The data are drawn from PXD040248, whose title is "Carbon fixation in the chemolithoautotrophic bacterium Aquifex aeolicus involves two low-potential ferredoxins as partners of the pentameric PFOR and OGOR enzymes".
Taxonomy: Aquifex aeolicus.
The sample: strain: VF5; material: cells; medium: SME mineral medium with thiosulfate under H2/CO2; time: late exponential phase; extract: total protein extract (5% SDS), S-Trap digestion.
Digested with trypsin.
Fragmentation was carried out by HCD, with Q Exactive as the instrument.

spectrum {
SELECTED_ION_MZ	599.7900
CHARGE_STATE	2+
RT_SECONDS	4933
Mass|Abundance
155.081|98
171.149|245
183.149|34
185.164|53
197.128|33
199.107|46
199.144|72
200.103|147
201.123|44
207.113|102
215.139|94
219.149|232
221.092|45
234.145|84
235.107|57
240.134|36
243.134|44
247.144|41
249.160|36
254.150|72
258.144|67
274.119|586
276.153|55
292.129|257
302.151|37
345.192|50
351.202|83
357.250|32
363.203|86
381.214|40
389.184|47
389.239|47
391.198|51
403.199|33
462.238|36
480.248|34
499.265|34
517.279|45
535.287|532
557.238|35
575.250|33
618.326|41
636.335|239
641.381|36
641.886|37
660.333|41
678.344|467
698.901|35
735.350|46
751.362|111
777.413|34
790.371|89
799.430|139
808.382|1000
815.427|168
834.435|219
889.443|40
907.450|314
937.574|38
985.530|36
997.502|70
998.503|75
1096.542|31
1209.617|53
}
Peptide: GSFVGDTPGFSK (confident, 99%)
Modifications: none; Monoisotopic mass: 1197.5666 Da; Precursor mass error: -1.0 ppm; Intensity explained: 59%; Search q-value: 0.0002; Organism: Aquifex aeolicus
Annotated peaks: y2 234.145 | y3 381.214 | y5 535.287 | y6 636.335 | y7 751.362 | y8 808.382 | y9 907.450 | b3 292.129 | b4 391.198 | y3-18 363.203 | y5-18 517.279 | y6-18 618.326 | y8-18 790.371 | y9-18 889.443 | b3-18 274.119 | internal PG 155.081 | internal TP 199.107 | internal SF-28 207.113 | internal FV-28 219.149 | internal SF 235.107 | internal FV 247.144 | internal PGF 302.151 | internal PGFS 389.184 | internal TPGF 403.199